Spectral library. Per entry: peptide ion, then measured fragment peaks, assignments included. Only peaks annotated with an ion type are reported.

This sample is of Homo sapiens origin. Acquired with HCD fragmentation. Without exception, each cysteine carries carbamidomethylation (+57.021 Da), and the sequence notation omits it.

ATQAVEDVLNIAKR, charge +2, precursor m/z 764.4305
{155.081, 37} = b2-H2O+
{173.092, 22} = b2+
{175.119, 98} = y1+
{283.139, 71} = b3-H2O+
{299.171, 27} = int. QAV
{301.150, 91} = b3+
{372.187, 96} = b4+
{374.251, 26} = y3+
{487.331, 18} = y4+
{601.376, 37} = y5+
{669.370, 19} = y12-H2O++
{714.462, 71} = y6+
{813.527, 69} = y7+
{928.554, 100} = y8+
Probability: 99%

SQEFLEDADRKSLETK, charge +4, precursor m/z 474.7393
{120.081, 100} = immonium F
{129.102, 70} = y1-H2O+
{130.086, 23} = y1-NH3+
{147.113, 31} = y1+
{173.128, 8} = int. SL-CO
{199.071, 15} = b2-NH3+
{201.123, 8} = int. SL
{215.139, 10} = int. LE-CO
{216.098, 54} = b2+
{230.149, 11} = y2-H2O+
{243.133, 9} = int. LE
{248.160, 56} = y2+
{249.123, 21} = int. EF-CO
{277.118, 7} = int. EF
{287.843, 4} = y7+++
{328.114, 14} = b3-NH3+
{345.139, 23} = b3+
{349.863, 7} = y9+++
{359.191, 8} = y3-H2O+
{377.204, 8} = y3+
{431.262, 13} = y7++
{492.209, 10} = b4+
{524.293, 33} = y9++
{572.798, 7} = y10-H2O++
{573.294, 12} = y10-NH3++
{581.806, 69} = y10++
{637.320, 38} = y11-H2O++
{646.327, 77} = y11++
{702.869, 34} = y12++
{776.403, 7} = y13++
Probability: 99%

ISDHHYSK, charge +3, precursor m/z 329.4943
{84.081, 19} = immonium K-NH3
{86.097, 100} = immonium L/I
{101.108, 1} = immonium K
{110.072, 13} = immonium H
{129.102, 22} = y1-H2O+
{130.086, 8} = y1-NH3+
{136.076, 3} = immonium Y
{147.113, 12} = y1+
{173.129, 2} = a2+
{175.072, 2} = int. SD-CO
{201.124, 1} = b2+
{203.066, 2} = int. SD
{216.135, 4} = y2-H2O+
{234.145, 7} = y2+
{253.093, 3} = int. DH
{267.637, 1} = y4++
{275.125, 2} = int. HH
{301.130, 3} = int. HY
{322.113, 3} = int. SDH-H2O
{327.162, 1} = y5-H2O++
{336.166, 15} = y5++
{340.124, 4} = int. SDH
{384.676, 1} = y6-H2O++
{393.679, 5} = y6++
{397.208, 5} = y3+
{428.190, 16} = y7-H2O++
{437.195, 31} = y7++
{477.184, 4} = int. SDHH
{534.267, 7} = y4+
{671.325, 2} = y5+
Probability: 99%